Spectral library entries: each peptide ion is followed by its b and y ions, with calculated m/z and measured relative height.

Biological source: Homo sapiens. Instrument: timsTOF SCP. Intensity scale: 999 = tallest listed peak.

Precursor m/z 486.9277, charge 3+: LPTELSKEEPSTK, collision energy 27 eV
x=432.245 | ab=346 | annotation=y4
x=441.234 | ab=440 | annotation=b4
x=509.774 | ab=817 | annotation=y9^2
x=561.288 | ab=584 | annotation=y5
x=624.820 | ab=999 | annotation=y11^2
x=641.350 | ab=245 | annotation=b6
x=673.346 | ab=490 | annotation=y12^2
x=690.330 | ab=396 | annotation=y6
x=769.445 | ab=553 | annotation=b7
x=818.425 | ab=264 | annotation=y7
x=1018.542 | ab=57 | annotation=y9
x=1211.615 | ab=57 | annotation=b11

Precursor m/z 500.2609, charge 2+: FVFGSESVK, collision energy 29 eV
x=333.213 | ab=744 | annotation=y3
x=462.256 | ab=656 | annotation=y4
x=606.309 | ab=999 | annotation=y6
x=753.378 | ab=627 | annotation=y7
x=852.446 | ab=872 | annotation=y8

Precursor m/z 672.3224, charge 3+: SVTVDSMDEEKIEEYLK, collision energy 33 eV
x=423.260 | ab=190 | annotation=y3
x=648.322 | ab=809 | annotation=y10^2
x=681.345 | ab=550 | annotation=y5
x=757.358 | ab=392 | annotation=y12^2
x=794.429 | ab=557 | annotation=y6
x=814.872 | ab=341 | annotation=y13^2
x=864.406 | ab=999 | annotation=y14^2
x=914.930 | ab=639 | annotation=y15^2
x=1051.567 | ab=303 | annotation=y8
x=1180.610 | ab=455 | annotation=y9

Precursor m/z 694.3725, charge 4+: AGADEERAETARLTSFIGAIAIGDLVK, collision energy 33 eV
x=359.265 | ab=404 | annotation=y3
x=414.763 | ab=351 | annotation=y8^2
x=474.292 | ab=221 | annotation=y4
x=515.725 | ab=374 | annotation=b10^2
x=531.314 | ab=713 | annotation=y5
x=644.398 | ab=904 | annotation=y6
x=715.435 | ab=999 | annotation=y7
x=779.876 | ab=427 | annotation=b15^2
x=828.519 | ab=553 | annotation=y8
x=853.411 | ab=397 | annotation=b16^2
x=899.556 | ab=80 | annotation=y9
x=909.953 | ab=305 | annotation=b17^2
x=938.463 | ab=942 | annotation=b18^2
x=956.578 | ab=202 | annotation=y10
x=973.982 | ab=877 | annotation=b19^2
x=1030.524 | ab=255 | annotation=b20^2
x=1066.043 | ab=454 | annotation=b21^2